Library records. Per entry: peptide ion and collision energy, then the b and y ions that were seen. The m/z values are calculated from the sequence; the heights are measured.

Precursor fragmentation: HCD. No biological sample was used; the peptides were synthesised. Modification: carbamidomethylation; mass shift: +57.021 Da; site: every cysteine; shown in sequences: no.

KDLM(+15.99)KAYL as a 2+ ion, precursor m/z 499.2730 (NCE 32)
132.102 / 50 [y1+]
244.129 / 28 [b2+]
295.165 / 100 [y2+]
352.194 / 24 [b6++]
357.213 / 22 [b3+]
377.712 / 8 [y6++]
433.726 / 40 [b7++]
494.297 / 34 [y4+]
504.249 / 20 [b4+]
632.344 / 32 [b5+]
641.333 / 16 [y5+]
703.381 / 58 [b6+]
754.417 / 18 [y6+]
866.444 / 18 [b7+]
869.444 / 34 [y7+]

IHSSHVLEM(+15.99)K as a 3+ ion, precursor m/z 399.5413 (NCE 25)
147.113 / 7 [y1+]
251.150 / 27 [b2+]
281.640 / 23 [b5++]
294.148 / 19 [y2+]
318.175 / 7 [y5++]
331.174 / 13 [b6++]
338.182 / 1 [b3+]
386.705 / 13 [y6++]
387.716 / 4 [b7++]
423.191 / 8 [y3+]
430.221 / 4 [y7++]
452.238 / 11 [b8++]
473.737 / 58 [y8++]
525.755 / 3 [b9++]
536.275 / 41 [y4+]
542.266 / 100 [y9++]
562.273 / 27 [b5+]
635.343 / 14 [y5+]
661.342 / 5 [b6+]
772.402 / 3 [y6+]
859.434 / 2 [y7+]
946.466 / 1 [y8+]

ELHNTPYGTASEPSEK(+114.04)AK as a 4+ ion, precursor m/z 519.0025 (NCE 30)
147.113 / 6 [y1+]
218.150 / 11 [y2+]
298.145 / 3 [b5++]
346.672 / 15 [b6++]
354.180 / 1 [y9+++]
380.193 / 7 [b3+]
387.211 / 100 [y6++]
451.733 / 1 [y7++]
456.714 / 5 [b8++]
460.288 / 24 [y3+]
494.236 / 7 [b4+]
495.249 / 4 [y8++]
507.238 / 11 [b9++]
530.767 / 6 [y9++]
542.757 / 3 [b10++]
581.291 / 5 [y10++]
586.273 / 4 [b11++]
589.330 / 23 [y4+]
595.283 / 36 [b5+]
609.802 / 6 [y11++]
676.362 / 34 [y5+]
691.333 / 3 [y12++]
692.336 / 7 [b6+]
739.860 / 3 [y13++]
773.415 / 98 [y6+]
855.400 / 8 [b7+]
902.458 / 7 [y7+]
912.421 / 7 [b8+]
972.477 / 2 [y17++]
989.490 / 11 [y8+]
1013.469 / 2 [b9+]
1060.527 / 4 [y9+]
1084.506 / 2 [b10+]
1218.596 / 1 [y11+]

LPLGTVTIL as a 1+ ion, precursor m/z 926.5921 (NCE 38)
211.144 / 100 [b2+]
245.186 / 5 [y2+]
324.228 / 14 [b3+]
346.234 / 1 [y3+]
381.250 / 26 [b4+]
482.297 / 20 [b5+]
581.366 / 7 [b6+]
682.413 / 6 [b7+]
795.497 / 1 [b8+]